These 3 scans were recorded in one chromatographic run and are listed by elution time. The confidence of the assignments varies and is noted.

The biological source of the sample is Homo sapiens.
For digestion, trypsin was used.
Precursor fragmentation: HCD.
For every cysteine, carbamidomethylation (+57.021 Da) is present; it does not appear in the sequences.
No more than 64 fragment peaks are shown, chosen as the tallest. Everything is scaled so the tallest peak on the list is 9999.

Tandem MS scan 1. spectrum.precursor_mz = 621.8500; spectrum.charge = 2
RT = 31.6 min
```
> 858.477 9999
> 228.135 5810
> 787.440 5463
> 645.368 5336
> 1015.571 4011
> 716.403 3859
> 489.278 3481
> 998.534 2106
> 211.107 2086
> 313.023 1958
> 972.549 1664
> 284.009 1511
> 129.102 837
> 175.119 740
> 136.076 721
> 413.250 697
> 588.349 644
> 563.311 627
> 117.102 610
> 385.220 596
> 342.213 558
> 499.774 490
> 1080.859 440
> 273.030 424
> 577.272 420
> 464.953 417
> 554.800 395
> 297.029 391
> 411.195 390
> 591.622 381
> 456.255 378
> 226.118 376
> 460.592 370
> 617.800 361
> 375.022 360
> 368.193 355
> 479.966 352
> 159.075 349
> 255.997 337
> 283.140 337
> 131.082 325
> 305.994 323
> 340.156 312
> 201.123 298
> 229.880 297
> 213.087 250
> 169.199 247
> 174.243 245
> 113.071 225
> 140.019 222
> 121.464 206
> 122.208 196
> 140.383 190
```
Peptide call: VQR(+0.98)AAAGVGGSLR, probability 0.99
Mods: citrullination on R3
Share of listed intensity explained: 72%
Backbone bonds with an ion: 8 of 12
Order not shown by the fragments: V1-Q2, G9-L12
Matched peaks:
- 175.119: y1
- 201.123: internal-SL
- 211.107: b2-NH3
- 228.135: b2
- 368.193: b3-NH3
- 385.220: b3
- 456.255: b4
- 489.278: y5
- 499.774: y11-NH3^2+
- 563.311: y12-H2O^2+
- 588.349: y6
- 645.368: y7
- 716.403: y8
- 787.440: y9
- 858.477: y10
- 998.534: y11-NH3
- 1015.571: y11

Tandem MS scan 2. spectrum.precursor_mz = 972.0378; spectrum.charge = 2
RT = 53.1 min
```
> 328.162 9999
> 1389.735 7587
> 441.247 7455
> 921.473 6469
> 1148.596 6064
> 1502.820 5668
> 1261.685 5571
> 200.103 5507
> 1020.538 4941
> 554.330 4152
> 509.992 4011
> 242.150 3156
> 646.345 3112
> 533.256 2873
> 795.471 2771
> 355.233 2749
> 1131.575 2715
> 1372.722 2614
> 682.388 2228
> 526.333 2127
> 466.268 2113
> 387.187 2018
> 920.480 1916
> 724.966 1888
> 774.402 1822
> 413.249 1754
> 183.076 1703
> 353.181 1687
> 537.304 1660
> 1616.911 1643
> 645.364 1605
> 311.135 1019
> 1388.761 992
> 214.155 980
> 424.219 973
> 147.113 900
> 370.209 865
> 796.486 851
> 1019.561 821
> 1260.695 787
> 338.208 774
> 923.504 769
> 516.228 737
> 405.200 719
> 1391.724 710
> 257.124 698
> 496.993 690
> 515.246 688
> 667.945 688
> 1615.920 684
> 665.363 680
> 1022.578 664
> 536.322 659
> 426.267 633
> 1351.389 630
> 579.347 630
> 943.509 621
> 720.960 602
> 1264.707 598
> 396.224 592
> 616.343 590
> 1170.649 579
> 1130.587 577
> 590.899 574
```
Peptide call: AQQLLQLQVFQLQQ(+0.98)EK, probability 0.95
Mods: deamidation on Q14
Share of listed intensity explained: 79%
Backbone bonds with an ion: 13 of 15
Order not shown by the fragments: A1-Q2, Q14-E15
Matched peaks:
- 147.113: y1
- 183.076: b2-NH3
- 200.103: b2
- 214.155: internal-QL-CO
- 242.150: internal-QL
- 257.124: internal-QQ
- 311.135: b3-NH3
- 328.162: b3
- 355.233: internal-QLL
- 370.209: internal-QQL
- 387.187: y3-H2O
- 405.200: y3
- 413.249: a4
- 424.219: b4-NH3
- 441.247: b4
- 515.246: y4-H2O
- 516.228: y4-NH3
- 526.333: a5
- 533.256: y4
- 536.322: b5-H2O
- 537.304: b5-NH3
- 554.330: b5
- 646.345: y5
- 665.363: b6-NH3
- 682.388: b6
- 774.402: y6
- 795.471: b7
- 921.473: y7
- 1020.538: y8
- 1130.587: y9-H2O
- 1131.575: y9-NH3
- 1148.596: y9
- 1261.685: y10
- 1372.722: y11-NH3
- 1389.735: y11
- 1502.820: y12
- 1615.920: y13

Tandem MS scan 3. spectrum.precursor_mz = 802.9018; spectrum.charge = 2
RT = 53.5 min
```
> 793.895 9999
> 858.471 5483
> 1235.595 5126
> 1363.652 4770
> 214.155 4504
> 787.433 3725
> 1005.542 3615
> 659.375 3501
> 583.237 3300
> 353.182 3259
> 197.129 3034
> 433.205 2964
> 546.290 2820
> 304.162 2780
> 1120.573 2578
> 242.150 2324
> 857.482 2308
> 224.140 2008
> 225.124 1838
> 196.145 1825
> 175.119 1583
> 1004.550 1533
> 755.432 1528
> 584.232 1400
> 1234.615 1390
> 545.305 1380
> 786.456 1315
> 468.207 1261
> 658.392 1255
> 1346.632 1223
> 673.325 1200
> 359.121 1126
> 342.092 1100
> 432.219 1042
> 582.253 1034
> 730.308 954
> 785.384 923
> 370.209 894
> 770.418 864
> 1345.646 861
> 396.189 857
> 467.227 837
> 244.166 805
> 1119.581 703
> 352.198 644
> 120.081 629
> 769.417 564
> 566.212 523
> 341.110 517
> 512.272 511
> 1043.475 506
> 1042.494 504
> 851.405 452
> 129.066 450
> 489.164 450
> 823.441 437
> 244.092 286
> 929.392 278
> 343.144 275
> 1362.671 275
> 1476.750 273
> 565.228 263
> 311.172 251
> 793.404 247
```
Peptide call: QLQDDFAQLLQ(+0.98)ER, probability 0.65 or QLQDDFAQ(+0.98)LLQER, probability 0.35
Matched peaks for the first candidate:
- 120.081: Imm-F
- 175.119: y1
- 214.155: a2
- 224.140: b2-H2O
- 225.124: b2-NH3
- 242.150: b2
- 244.092: internal-QD
- 304.162: y2
- 352.198: b3-H2O
- 353.182: b3-NH3
- 359.121: internal-QDD
- 370.209: b3
- 433.205: y3
- 467.227: b4-H2O
- 468.207: b4-NH3
- 546.290: y4
- 582.253: b5-H2O
- 583.237: b5-NH3
- 659.375: y5
- 673.325: y11-H2O^2+
- 730.308: b6-NH3
- 769.417: y6-H2O
- 787.433: y6
- 793.895: precursor-H2O^2+
- 858.471: y7
- 1005.542: y8
- 1042.494: b9-NH3
- 1120.573: y9
- 1235.595: y10
- 1345.646: y11-H2O
- 1346.632: y11-NH3
- 1363.652: y11
- 1476.750: y12